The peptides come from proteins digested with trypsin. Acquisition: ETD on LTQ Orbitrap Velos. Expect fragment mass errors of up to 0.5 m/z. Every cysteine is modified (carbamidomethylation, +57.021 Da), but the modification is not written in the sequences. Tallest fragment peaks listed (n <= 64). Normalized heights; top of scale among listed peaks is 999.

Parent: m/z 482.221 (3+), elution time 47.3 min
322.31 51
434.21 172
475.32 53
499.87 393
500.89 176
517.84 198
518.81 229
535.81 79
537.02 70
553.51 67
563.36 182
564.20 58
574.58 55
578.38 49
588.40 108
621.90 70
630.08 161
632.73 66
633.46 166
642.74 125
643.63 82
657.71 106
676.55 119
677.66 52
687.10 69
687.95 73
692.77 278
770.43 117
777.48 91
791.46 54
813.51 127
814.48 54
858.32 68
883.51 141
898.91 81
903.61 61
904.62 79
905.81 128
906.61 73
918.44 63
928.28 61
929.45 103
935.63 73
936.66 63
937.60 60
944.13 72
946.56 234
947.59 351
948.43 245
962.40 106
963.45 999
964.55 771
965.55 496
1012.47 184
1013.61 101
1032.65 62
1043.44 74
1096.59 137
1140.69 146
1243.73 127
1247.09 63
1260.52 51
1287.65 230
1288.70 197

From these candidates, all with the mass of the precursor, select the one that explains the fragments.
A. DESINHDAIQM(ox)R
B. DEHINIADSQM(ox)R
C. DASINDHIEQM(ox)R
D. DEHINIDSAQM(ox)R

(C)
Matched c and z ions by option: 6 for A, 5 for B, 15 for C and 5 for D.

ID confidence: very strong
Peak identities: {"434.21": "z3", "563.36": "z4", "676.55": "z5", "813.51": "z6", "657.71": "z11²⁺", "633.46": "c6", "770.43": "c7", "883.51": "c8", "1012.47": "c9", "1140.69": "c10", "1287.65": "c11"}